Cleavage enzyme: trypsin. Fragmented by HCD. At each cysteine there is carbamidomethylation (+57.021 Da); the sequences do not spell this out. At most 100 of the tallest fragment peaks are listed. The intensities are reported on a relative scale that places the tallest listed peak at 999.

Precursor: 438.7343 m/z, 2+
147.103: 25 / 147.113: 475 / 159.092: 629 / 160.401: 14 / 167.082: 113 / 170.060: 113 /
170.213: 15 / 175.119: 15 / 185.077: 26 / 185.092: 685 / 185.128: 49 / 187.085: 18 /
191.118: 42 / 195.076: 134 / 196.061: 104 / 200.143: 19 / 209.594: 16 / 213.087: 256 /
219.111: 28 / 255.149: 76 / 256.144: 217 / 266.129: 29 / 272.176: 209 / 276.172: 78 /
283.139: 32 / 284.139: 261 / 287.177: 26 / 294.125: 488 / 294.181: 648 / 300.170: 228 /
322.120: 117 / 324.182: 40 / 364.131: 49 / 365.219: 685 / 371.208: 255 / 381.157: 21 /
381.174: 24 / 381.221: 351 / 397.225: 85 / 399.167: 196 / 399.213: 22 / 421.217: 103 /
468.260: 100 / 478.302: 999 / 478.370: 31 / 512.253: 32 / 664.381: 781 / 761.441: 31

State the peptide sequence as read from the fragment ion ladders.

Converting the precursor at m/z 438.7343 (2+) to neutral mass gives 875.454 Da.

y ions: C-terminus first, starting mass water plus a proton (19.018):
y1 147.113: +128.095 = K
y2 294.181: +147.068 = F
y3 365.219: +71.038 = A
y4 478.302: +113.083 = L/I
y5 664.381: +186.079 = W
y6 761.441: +97.060 = P
Remaining mass between the last y ion and MH+: 115.02 = D

The b ions, taken from the N-terminus, build up from a proton (1.007):
b2 213.087: +212.080 = a gap that could be D + P
b3 399.167: +186.080 = W
b4 512.253: +113.086 = L/I
Last b ion to MH+ minus water: 346.20 = an unassigned stretch

Match: DPWLAFK, calculated mass 875.454 Da. The mass differences alone cannot distinguish L from I.

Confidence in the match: 0.99
Fragment assignments: y1 +K = 147.113 | y2 +F = 294.181 | y3 +A = 365.219 | y4 +L = 478.302 | y5 +W = 664.381 | y6 +P = 761.441 | y6^2+ = 381.221 | b2 +DP = 213.087 | b3 +W = 399.167 | b4 +L = 512.253 | y2-H2O = 276.172 | y5-NH3^2+ = 324.182 | b2-H2O = 195.076 | b3-H2O = 381.157 | a2 = 185.092 | int LA = 185.128 | int AF-CO = 191.118 | int AF = 219.111 | int PW-CO = 256.144 | int WL-CO = 272.176 | int PW = 284.139 | int WL = 300.170 | int WLA = 371.208 | int PWL = 397.225 | int PWLA = 468.260 | imm W = 159.092